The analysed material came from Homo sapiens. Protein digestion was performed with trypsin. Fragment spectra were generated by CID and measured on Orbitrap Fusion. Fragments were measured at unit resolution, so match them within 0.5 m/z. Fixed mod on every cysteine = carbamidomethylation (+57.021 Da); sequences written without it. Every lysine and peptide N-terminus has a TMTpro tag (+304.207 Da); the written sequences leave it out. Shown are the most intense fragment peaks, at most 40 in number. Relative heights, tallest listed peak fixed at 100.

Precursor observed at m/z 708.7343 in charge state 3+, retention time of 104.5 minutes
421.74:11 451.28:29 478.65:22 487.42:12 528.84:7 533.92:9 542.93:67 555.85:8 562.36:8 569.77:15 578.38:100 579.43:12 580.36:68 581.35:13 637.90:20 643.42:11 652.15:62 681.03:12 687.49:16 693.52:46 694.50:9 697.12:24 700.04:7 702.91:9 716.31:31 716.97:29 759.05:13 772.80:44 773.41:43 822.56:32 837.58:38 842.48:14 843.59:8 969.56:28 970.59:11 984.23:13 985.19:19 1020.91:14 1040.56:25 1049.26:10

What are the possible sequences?
VTSLHNQAFEIEK
How sure: 99%

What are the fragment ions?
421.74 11 b5 2+
451.28 29 y1
478.65 22 b6 2+
487.42 12 ?
528.84 7 ?
533.92 9 b7-H2O 2+
542.93 67 b7 2+
555.85 8 ?
562.36 8 y2-H2O
569.77 15 ?
578.38 100 b8 2+
579.43 12 ?
580.36 68 y2
581.35 13 y2 isotope
637.90 20 ?
643.42 11 ?
652.15 62 b9 2+
681.03 12 ?
687.49 16 b4-H2O
693.52 46 y3
694.50 9 y3 isotope
697.12 24 ?
700.04 7 ?
702.91 9 p-H2O 3+
716.31 31 b10 2+
716.97 29 ?
759.05 13 ?
772.80 44 b11 2+
773.41 43 ?
822.56 32 y4
837.58 38 b12 2+
842.48 14 b5
843.59 8 b5 isotope
969.56 28 y5
970.59 11 y5 isotope
984.23 13 ?
985.19 19 ?
1020.91 14 ?
1040.56 25 y6
1049.26 10 ?